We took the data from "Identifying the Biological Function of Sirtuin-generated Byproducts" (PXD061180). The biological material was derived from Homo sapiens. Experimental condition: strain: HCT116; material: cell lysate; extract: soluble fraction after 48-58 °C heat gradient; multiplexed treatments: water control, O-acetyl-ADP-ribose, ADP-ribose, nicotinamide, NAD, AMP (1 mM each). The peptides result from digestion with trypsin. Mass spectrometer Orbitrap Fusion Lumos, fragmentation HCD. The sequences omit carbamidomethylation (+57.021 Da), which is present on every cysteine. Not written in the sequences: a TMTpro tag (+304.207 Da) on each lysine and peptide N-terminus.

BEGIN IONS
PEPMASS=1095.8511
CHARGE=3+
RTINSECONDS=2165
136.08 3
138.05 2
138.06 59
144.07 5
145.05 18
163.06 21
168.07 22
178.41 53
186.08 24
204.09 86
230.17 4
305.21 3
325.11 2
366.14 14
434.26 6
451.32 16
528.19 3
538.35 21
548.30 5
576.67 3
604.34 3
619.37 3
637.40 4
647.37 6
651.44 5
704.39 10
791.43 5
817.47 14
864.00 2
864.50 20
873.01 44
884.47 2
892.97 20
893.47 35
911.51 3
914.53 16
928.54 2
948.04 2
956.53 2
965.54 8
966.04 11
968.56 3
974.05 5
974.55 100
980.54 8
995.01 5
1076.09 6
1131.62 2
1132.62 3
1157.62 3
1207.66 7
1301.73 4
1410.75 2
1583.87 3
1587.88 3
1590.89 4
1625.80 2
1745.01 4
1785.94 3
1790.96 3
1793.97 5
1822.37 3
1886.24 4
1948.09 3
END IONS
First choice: ENVGIYN(HexNAc2Hex7)LSK
Posterior probability: 90%
Mods: an N-glycan of composition HexNAc2Hex7 on N7
Formula: C124[13C]14H227N17[15N]4O68
Calculated mass: 3284.5301 Da
Error: +0.4 ppm
Explained intensity: 62%
Order not shown by the fragments: none
Labelled peaks: {"136.08": "imm(Y)", "138.06": "HexNAc fragment oxonium", "144.07": "HexNAc fragment oxonium", "168.07": "HexNAc-2H2O oxonium", "186.08": "HexNAc-H2O oxonium", "204.09": "HexNAc oxonium", "305.21": "whole tag", "366.14": "HexHexNAc oxonium", "434.26": "b1", "451.32": "y1", "528.19": "Hex2HexNAc oxonium", "538.35": "y2", "548.30": "b2", "619.37": "a3", "647.37": "b3", "651.44": "y3", "704.39": "b4", "817.47": "b5", "873.01": "Y0^2", "911.51": "y5-NH3", "928.54": "y5", "974.55": "Y1^2", "980.54": "b6", "1076.09": "Y2^2", "1207.66": "b8", "1745.01": "Y0", "1948.09": "Y1"}